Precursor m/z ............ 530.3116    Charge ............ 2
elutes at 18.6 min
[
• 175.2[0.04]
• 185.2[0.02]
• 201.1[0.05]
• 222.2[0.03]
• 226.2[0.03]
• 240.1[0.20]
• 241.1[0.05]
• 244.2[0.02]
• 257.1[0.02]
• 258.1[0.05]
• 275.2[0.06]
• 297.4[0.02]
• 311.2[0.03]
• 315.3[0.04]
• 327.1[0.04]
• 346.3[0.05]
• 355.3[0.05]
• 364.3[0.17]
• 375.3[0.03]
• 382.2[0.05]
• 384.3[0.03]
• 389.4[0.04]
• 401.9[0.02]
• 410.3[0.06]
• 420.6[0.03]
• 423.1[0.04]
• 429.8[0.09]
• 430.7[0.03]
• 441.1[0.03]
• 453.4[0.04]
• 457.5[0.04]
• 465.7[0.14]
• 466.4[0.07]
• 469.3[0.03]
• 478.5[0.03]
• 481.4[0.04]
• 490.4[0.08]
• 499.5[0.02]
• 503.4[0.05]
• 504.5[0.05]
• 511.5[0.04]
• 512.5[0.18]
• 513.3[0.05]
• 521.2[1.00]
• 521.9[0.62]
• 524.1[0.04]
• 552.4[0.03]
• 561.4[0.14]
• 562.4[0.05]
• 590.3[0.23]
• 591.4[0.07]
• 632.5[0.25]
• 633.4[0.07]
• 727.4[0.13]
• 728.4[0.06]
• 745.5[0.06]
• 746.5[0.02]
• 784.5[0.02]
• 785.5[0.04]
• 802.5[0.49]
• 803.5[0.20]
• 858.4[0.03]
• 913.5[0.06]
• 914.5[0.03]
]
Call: EKGLAATNKK (prob. 0.99)
Elemental formula: C45H82N14O15; Monoisotopic mass: 1058.6084 Da; Share of listed intensity explained: 57%; Cleavages seen: 8 of 9; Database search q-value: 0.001; Observed mass: 1058.609 Da; Order not shown by the fragments: none
Interpreted peaks: b2-H2O = 240.1, b2 = 258.1, y2 = 275.2, b3 = 315.3, y7-H2O(2+) = 364.3, y3 = 389.4, b4-H2O = 410.3, y9(2+) = 465.7, b5-H2O = 481.4, y4 = 490.4, b5 = 499.5, precursor-H2O(2+) = 521.2, b6-H2O = 552.4, y5 = 561.4, y5 13C = 562.4, y6 = 632.5, y6 13C = 633.4, y7-H2O = 727.4, y7 = 745.5, y7 13C = 746.5, y8-H2O = 784.5, y8 = 802.5, y8 13C = 803.5

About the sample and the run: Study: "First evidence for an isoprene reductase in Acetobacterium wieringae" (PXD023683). The sample: organism: enrichment culture (Acetobacterium wieringae and Comamonas sp.); material: cells; medium: H2/bicarbonate minimal medium; treatment: no isoprene; time: 10 days. The protease used was trypsin. MS instrument: Orbitrap Fusion Lumos | fragmentation: HCD. Fragment tolerance: 0.5 m/z.